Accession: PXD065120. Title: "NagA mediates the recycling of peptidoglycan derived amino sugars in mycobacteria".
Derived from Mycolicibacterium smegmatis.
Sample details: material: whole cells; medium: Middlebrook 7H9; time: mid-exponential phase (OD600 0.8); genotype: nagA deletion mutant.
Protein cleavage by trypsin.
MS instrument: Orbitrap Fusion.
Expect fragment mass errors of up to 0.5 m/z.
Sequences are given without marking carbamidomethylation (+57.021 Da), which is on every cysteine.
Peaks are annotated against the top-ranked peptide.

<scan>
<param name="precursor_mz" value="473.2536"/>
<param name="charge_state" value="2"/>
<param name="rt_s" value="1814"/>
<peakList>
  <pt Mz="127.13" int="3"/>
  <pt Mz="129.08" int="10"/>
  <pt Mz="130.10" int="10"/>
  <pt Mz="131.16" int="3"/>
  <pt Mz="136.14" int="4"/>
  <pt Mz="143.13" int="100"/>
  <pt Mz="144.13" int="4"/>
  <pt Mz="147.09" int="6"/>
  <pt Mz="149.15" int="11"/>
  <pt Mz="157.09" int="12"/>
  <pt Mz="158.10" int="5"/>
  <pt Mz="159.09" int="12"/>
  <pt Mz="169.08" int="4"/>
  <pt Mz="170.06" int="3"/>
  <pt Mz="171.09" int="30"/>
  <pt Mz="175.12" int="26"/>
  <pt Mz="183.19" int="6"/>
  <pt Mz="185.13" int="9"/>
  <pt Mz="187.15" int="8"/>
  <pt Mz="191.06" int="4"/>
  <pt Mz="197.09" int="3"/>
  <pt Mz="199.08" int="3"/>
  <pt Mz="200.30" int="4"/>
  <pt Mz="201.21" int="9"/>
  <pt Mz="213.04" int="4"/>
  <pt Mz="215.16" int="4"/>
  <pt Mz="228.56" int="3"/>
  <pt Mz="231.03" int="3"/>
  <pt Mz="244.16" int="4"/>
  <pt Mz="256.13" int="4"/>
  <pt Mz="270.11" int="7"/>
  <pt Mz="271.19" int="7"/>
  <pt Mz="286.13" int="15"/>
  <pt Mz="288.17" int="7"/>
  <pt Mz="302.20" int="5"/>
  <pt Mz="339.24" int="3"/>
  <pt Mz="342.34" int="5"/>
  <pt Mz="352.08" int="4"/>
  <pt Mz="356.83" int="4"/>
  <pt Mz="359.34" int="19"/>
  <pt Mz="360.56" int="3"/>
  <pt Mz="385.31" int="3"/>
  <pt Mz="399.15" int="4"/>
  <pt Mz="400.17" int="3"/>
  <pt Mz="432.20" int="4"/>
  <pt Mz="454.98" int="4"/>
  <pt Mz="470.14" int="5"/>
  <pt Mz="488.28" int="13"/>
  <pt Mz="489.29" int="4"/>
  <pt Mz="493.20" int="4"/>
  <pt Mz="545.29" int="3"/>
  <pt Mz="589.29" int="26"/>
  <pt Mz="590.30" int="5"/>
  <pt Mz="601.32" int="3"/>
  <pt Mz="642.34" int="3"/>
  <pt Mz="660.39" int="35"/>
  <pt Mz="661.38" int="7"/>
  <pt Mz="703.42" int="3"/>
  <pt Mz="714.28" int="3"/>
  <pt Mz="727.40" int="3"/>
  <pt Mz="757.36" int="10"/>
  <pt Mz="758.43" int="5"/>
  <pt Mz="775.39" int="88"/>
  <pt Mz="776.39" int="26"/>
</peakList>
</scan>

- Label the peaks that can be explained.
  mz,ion
143.13,a2
157.09,y1-18
171.09,b2
175.12,y1
286.13,b3
288.17,y2
339.24,b4-18
359.34,y3
488.28,y4
489.29,y4 isotope
589.29,y5
590.30,y5 isotope
642.34,y6-18
660.39,y6
661.38,y6 isotope
757.36,y7-18
775.39,y7
776.39,y7 isotope

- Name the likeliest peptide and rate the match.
  - AVDATEALR (confidence 0.99)

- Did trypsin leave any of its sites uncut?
  Count: 0.

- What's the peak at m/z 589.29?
  m/z 589.29 is identified as y5, representing the last 5 residues (TEALR), charge 1+.

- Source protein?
  Enoyl-CoA hydratase/isomerase (MSMEI_1700, I7FYQ5), residues 190 to 198 (shared; other genes: 1).

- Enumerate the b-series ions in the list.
  b2 and b3.